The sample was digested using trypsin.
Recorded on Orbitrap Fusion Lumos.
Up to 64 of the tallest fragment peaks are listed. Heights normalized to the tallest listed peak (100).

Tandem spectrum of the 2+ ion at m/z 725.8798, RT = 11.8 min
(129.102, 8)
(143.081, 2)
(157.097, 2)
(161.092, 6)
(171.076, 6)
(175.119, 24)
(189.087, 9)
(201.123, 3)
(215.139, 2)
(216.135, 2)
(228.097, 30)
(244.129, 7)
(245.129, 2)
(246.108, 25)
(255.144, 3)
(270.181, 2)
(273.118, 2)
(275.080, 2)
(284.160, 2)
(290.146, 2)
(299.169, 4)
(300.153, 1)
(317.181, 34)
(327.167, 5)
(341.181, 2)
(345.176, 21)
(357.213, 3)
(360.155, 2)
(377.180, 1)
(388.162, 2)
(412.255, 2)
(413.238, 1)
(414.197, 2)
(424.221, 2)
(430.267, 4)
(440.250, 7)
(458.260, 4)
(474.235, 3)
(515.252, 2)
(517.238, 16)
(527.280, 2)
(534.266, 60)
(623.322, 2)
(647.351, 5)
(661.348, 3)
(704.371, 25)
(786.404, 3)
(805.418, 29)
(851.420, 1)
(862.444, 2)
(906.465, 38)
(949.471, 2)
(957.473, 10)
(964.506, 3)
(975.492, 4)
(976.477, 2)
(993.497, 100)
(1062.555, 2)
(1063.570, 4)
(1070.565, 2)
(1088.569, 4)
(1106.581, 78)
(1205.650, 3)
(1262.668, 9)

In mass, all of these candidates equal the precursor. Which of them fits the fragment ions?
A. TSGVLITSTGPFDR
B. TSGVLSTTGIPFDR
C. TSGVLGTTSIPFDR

Option B, TSGVLSTTGIPFDR. Matched ions (b and y): 11 for A, 15 for B and 12 for C.

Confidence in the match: 0.99
Ion assignments: 129.102 -> GV-CO internal | 157.097 -> GV internal | 161.092 -> a2 | 171.076 -> b2-H2O | 175.119 -> y1 | 189.087 -> b2 | 201.123 -> LS internal | 228.097 -> b3-H2O | 244.129 -> SGV internal | 245.129 -> PF internal | 246.108 -> b3 | 270.181 -> GVL internal | 273.118 -> y2-NH3 | 290.146 -> y2 | 317.181 -> a4 | 327.167 -> b4-H2O | 345.176 -> b4 | 357.213 -> SGVL internal | 360.155 -> PFD internal | 430.267 -> a5 | 440.250 -> b5-H2O | 458.260 -> b5 | 517.238 -> y4-NH3 | 527.280 -> b6-H2O | 534.266 -> y4 | 623.322 -> y12-NH3²⁺ | 647.351 -> y5 | 704.371 -> y6 | 786.404 -> b9-H2O | 805.418 -> y7 | 906.465 -> y8 | 975.492 -> y9-H2O | 976.477 -> y9-NH3 | 993.497 -> y9 | 1088.569 -> y10-H2O | 1106.581 -> y10 | 1205.650 -> y11 | 1262.668 -> y12